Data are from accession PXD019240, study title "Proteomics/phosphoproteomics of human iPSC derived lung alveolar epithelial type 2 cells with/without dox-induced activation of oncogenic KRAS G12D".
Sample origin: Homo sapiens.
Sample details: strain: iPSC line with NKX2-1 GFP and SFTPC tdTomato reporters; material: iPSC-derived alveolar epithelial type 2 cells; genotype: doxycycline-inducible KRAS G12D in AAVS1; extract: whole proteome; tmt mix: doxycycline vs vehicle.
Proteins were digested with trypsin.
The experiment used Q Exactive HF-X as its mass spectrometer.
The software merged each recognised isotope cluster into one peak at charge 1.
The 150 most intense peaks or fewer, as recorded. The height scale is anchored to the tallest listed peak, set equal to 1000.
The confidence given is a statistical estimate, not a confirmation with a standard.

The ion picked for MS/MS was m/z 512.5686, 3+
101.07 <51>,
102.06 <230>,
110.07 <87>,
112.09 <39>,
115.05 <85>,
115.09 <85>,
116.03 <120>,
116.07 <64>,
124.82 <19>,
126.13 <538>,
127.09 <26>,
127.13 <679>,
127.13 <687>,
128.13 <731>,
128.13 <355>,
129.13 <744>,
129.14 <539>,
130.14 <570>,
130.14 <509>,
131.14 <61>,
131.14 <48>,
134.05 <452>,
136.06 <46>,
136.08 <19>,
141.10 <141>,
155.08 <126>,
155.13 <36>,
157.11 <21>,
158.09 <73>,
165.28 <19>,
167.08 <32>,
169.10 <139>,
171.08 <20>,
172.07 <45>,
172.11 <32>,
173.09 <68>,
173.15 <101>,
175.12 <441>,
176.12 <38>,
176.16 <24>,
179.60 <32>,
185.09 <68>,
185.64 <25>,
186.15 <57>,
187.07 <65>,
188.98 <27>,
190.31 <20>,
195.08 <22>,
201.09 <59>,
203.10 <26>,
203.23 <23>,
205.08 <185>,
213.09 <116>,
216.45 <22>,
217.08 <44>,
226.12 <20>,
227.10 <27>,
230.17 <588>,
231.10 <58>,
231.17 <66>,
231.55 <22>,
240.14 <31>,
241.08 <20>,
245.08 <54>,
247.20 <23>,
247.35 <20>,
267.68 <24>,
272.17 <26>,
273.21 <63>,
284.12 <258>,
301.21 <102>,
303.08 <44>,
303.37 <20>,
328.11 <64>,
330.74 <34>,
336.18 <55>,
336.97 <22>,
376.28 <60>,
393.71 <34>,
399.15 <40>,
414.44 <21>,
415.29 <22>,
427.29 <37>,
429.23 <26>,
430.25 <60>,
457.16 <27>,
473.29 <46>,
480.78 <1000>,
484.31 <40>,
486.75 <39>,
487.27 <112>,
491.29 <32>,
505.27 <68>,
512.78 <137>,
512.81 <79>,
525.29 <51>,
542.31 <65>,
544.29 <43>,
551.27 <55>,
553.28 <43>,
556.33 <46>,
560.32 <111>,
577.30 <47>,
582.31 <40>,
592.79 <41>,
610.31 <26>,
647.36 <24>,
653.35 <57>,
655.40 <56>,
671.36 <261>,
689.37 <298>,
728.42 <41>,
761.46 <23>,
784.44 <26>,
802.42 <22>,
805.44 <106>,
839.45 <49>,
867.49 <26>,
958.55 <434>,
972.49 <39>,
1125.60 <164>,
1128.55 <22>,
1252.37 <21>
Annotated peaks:
- y1, 134.05
- y2, 205.08
- b2, 217.08
- b4, 689.37
- b5(2+), 393.71
- b6(2+), 429.23
- b7, 972.49
- b7(2+), 486.75
- b8(2+), 551.27
- y1-H2O, 116.03
- y2-H2O, 187.07
- b3-H2O, 556.33
- b4-H2O, 671.36
- b4-H2O(2+), 336.18
- b6-H2O, 839.45
- b9-H2O(2+), 592.79
- a1, 102.06
- DPA internal, 284.12
- DPAD internal, 399.15
- SK[TMT6plex]D-H2O internal, 542.31
- SK[TMT6plex]D internal, 560.32
- intact tag, 230.17
- tag reporter, 126.13
- tag reporter, 127.13
- tag reporter, 127.13
- tag reporter, 128.13
- tag reporter, 128.13
- tag reporter, 129.13
- tag reporter, 129.14
- tag reporter, 130.14
- tag reporter, 130.14
- tag reporter, 131.14
- tag reporter, 131.14
- intact tag 13C, 231.17
Leading candidate: ESK[TMT6plex]DPADETEAD 0.99
Theoretical neutral mass: 1534.6838 Da | Precursor mass error: +0.1 ppm | Intensity explained: 59% | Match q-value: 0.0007 | From protein: Stathmin (STMN1, P16949) | Location: 138-149 | Neutral mass: 1534.684 Da